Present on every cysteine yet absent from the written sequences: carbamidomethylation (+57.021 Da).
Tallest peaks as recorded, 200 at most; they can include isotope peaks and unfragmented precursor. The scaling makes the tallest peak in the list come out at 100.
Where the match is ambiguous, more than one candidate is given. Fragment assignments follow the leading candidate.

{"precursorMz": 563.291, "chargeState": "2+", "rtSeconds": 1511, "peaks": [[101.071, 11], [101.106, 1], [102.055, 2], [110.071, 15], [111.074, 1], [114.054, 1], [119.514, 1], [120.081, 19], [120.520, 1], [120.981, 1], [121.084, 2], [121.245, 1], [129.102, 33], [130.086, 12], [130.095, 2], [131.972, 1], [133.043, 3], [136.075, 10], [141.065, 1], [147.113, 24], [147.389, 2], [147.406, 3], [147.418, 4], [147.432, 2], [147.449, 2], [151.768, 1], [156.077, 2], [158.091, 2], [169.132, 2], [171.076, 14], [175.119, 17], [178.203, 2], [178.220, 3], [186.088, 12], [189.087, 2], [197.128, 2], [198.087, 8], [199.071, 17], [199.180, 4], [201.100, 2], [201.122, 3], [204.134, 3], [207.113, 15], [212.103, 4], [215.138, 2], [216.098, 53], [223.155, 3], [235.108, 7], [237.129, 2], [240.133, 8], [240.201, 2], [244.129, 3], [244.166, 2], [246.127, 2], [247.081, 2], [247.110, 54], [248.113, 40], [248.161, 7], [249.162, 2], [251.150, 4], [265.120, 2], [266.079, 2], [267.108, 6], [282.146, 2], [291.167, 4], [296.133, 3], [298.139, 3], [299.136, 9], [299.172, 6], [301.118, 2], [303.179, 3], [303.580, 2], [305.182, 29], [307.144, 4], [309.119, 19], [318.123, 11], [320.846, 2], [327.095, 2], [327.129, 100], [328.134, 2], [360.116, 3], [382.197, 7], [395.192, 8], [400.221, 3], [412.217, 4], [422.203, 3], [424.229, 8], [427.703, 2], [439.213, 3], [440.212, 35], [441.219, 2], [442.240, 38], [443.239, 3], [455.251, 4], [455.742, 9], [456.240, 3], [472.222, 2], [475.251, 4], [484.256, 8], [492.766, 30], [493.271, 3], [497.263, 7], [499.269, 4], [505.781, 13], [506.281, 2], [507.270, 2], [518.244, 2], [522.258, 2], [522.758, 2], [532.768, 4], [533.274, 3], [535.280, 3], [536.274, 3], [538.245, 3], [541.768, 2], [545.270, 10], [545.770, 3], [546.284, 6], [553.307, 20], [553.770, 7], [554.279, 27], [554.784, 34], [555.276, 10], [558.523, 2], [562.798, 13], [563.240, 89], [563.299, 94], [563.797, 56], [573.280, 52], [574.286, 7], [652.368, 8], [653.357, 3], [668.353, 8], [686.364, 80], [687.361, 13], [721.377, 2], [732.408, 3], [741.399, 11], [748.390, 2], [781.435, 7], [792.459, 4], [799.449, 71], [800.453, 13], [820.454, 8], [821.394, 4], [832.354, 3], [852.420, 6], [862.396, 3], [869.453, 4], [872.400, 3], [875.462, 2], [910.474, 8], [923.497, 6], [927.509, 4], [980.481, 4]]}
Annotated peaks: 101.071 (Q immonium), 101.106 (K immonium), 110.071 (H immonium), 111.074 (H immonium 13C), 114.054 (a1), 129.102 (y1-H2O), 130.086 (y1-NH3), 147.113 (y1), 158.091 (internal-GQ-CO), 171.076 (a2), 186.088 (internal-GQ), 199.071 (b2), 248.161 (y2), 249.162 (y2 13C), 296.133 (internal-HGT), 299.136 (a3), 299.172 (internal-GQL), 305.182 (y3), 309.119 (b3-H2O), 327.129 (b3), 328.134 (b3 13C), 382.197 (internal-LMH), 412.217 (a4), 422.203 (b4-H2O), 424.229 (y4-H2O), 439.213 (internal-LMHG), 440.212 (b4), 441.219 (b4 13C), 442.240 (y4), 443.239 (y4 13C), 455.251 (y8-H2O 2+), 455.742 (y8-NH3 2+), 456.240 (y8-NH3 2+ 13C), 484.256 (y9-NH3 2+), 492.766 (y9 2+), 493.271 (y9 2+ 13C), 536.274 (b5-NH3), 554.279 (precursor-H2O 2+), 554.784 (precursor-H2O 2+ 13C), 555.276 (precursor-H2O 2+ 13C2), 573.280 (y5), 574.286 (y5 13C), 668.353 (y6-H2O), 686.364 (y6), 687.361 (y6 13C), 781.435 (y7-H2O), 799.449 (y7), 800.453 (y7 13C), 821.394 (b7), 910.474 (y8-NH3), 927.509 (y8)
Best hit: (+26.02)-DGQLLMHGTK
Reliability: fair, 80%
Observed mass: 1124.567 Da

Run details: Sample conditions: run type: standard; material: synthetic tryptic peptide pool. MS instrument: Orbitrap Fusion ETD | fragmentation: HCD. Sample: chemically synthesised peptides.